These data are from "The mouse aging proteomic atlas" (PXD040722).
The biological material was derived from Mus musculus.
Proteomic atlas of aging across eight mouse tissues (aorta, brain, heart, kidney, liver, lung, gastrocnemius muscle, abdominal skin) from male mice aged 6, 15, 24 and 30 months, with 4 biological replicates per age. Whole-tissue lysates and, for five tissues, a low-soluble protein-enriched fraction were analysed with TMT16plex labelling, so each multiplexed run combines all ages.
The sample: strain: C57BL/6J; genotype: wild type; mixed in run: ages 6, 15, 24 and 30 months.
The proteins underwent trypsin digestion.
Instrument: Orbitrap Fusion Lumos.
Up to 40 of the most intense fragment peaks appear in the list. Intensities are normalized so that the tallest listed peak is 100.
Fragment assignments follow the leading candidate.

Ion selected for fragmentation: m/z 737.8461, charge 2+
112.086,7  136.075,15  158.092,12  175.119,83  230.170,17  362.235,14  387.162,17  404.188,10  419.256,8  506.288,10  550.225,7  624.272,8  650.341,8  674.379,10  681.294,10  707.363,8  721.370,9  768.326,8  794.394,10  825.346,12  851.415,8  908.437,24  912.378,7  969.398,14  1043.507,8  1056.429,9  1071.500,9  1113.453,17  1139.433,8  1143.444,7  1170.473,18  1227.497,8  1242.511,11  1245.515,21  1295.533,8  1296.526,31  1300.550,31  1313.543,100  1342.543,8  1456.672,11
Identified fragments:
112.086	imm R-NH3
136.075	imm Y
158.092	y1-NH3+
175.119	y1+
362.235	b1+
387.162	y4-NH3+
404.188	y4+
419.256	b2+
506.288	b3+
550.225	y5-NH3+
624.272	y6+
650.341	b5+
681.294	y7+
707.363	b6+
768.326	y8+
794.394	b7+
825.346	y9+
851.415	b8+
908.437	b9+
912.378	y10+
969.398	y11+
1043.507	a10+
1056.429	y12+
1071.500	b10+
1113.453	y13+
Possible identities:
#1 [+304.2071]-GGSGSGSGGYGGDR (0.99)
Mods: a TMTpro tag on the N-terminus; Theoretical neutral mass: 1473.6769 Da; Share of listed intensity explained: 54%; Bonds covered: 11 of 13; Organism: Mus musculus; Measured neutral mass: 1473.678 Da; Order not shown by the fragments: G11-D13